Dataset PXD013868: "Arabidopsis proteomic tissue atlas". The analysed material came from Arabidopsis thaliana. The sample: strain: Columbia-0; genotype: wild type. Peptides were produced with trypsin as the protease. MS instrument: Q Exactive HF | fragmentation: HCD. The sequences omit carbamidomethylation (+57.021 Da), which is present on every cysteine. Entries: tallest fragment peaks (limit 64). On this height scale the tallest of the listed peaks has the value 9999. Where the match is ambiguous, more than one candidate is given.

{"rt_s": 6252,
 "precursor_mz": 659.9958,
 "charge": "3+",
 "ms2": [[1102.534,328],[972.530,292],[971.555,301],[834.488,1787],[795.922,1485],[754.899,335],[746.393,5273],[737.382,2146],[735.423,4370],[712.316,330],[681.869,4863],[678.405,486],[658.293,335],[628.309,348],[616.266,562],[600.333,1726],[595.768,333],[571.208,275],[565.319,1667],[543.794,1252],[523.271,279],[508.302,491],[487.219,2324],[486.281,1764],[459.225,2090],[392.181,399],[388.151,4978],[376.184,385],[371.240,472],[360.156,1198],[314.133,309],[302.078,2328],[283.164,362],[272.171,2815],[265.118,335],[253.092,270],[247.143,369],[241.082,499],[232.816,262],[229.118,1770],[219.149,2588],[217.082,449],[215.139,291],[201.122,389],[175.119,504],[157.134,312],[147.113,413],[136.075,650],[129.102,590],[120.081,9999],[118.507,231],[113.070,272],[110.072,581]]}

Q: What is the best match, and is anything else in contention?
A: [Gln->pyro-Glu]-QEFVEYLDHVGLGHVPR
Confidence: 99%

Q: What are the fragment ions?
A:
175.119	y1
272.171	y2
371.240	y3
508.302	y4
565.319	y5
283.164	y5(2+)
678.405	y6
735.423	y7
834.488	y8
971.555	y9
486.281	y9(2+)
543.794	y10(2+)
600.333	y11(2+)
681.869	y12(2+)
746.393	y13(2+)
795.922	y14(2+)
241.082	b2
388.151	b3
487.219	b4
616.266	b5
737.382	y13-H2O(2+)
360.156	a3
459.225	a4
201.122	internal-VE-CO
219.149	internal-FV-CO
229.118	internal-VE
247.143	internal-FV
253.092	internal-DH
376.184	internal-EFV
392.181	internal-VEY
110.072	immonium H
120.081	immonium F
136.075	immonium Y